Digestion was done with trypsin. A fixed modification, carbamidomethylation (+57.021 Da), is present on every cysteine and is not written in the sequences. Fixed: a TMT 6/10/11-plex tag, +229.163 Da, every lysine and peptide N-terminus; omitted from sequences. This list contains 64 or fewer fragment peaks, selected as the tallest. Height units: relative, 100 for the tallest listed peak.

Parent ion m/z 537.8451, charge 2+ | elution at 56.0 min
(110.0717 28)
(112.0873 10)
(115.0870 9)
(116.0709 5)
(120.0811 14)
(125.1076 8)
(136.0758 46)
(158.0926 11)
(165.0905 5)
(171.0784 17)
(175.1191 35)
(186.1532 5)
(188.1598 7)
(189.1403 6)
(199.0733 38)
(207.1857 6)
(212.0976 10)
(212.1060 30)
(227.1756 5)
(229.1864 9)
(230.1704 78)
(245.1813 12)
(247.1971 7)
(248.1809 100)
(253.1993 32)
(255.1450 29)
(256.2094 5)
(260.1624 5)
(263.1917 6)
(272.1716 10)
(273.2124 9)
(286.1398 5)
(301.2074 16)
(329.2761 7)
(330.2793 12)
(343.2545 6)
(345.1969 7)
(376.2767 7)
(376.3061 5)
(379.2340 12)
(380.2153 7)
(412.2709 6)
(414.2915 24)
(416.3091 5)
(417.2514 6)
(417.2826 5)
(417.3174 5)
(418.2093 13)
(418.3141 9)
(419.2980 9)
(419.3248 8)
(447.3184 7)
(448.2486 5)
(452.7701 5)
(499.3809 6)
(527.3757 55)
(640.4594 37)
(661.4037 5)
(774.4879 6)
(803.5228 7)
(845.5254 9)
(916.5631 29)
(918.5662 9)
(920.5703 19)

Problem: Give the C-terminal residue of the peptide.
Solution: Arginine, written R.

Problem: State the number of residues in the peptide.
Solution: It contains 7 residues.

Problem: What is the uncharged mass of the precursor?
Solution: Take the m/z, subtract 1.00728, multiply what remains by 2, and you get 1073.676 Da.

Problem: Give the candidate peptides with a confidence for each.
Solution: ALLIYPR
Estimated probability: 99%
Other candidates: nothing close

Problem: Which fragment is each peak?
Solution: R-NH3 immonium at 112.0873 | Y immonium at 136.0758 | y1-NH3 at 158.0926 | y1 at 175.1191 | cleaved tag at 230.1704 | y2-NH3 at 255.1450 | y2 at 272.1716 | a1 at 273.2124 | b1 at 301.2074 | y6-NH3 2+ at 379.2340 | b2 at 414.2915 | y3-NH3 at 418.2093 | a3 at 499.3809 | b3 at 527.3757 | b4 at 640.4594 | y5 at 661.4037 | y6 at 774.4879 | b5 at 803.5228

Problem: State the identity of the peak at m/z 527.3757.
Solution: What appears at m/z 527.3757 is b3, namely the first 3 residues (ALL), charge 1+.

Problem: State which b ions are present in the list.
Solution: b1, b2, b3, b4 and b5.

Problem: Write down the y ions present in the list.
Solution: y1, y2, y5 and y6.

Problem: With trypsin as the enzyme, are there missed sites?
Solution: No missed cleavages.